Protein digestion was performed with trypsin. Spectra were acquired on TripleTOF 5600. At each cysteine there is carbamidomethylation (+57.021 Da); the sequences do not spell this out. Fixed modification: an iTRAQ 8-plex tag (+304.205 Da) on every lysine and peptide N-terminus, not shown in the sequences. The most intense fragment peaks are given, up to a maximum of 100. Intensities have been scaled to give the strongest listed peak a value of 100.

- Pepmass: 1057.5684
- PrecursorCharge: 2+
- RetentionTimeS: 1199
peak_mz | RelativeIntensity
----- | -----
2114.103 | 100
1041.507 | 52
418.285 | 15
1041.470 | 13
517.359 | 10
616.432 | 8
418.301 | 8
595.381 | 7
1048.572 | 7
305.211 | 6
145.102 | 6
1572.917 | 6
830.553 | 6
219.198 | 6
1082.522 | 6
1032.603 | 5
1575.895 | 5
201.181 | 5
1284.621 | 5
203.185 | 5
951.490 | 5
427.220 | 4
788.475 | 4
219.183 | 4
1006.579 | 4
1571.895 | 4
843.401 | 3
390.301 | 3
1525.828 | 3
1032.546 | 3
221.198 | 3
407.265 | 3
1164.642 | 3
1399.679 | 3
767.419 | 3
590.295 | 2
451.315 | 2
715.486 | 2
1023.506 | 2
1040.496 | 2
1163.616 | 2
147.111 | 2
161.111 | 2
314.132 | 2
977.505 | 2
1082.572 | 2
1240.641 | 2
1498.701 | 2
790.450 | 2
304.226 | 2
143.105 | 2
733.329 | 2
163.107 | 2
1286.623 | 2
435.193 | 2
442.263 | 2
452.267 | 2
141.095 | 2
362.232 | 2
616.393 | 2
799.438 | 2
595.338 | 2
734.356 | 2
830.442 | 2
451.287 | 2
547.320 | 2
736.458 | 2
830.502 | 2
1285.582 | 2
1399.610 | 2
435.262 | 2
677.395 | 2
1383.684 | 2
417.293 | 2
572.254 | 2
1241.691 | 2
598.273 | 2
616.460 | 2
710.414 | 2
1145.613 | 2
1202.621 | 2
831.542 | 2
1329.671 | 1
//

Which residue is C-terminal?
That is lysine (K).

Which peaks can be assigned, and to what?
y1+ +K (451.315), y3+ +SG (595.381), y5+ +GD (767.419), y7+ +PS (951.490), y10+ +SDM (1284.621), y11+ +D (1399.610), y12+ +V (1498.701), b1+ +I (418.301), b2+ +V (517.359), b3+ +V (616.432), b7+ (1032.603), b8+ +M (1163.616), y9-H2O++ (590.295), b8-H2O+ (1145.613), a1+ (390.301), precursor-H2O++ (1048.572), intact tag (305.211)

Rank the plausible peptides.
IVVVDSDMPSGDSGK - 99%

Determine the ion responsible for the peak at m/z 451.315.
m/z 451.315, ion y1+, the last residue (K), charge 1+.

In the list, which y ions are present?
y1, y3, y5, y7, y10, y11 and y12.

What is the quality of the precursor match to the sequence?
The error is +1.7 ppm, given a calculated m/z of 1057.5666.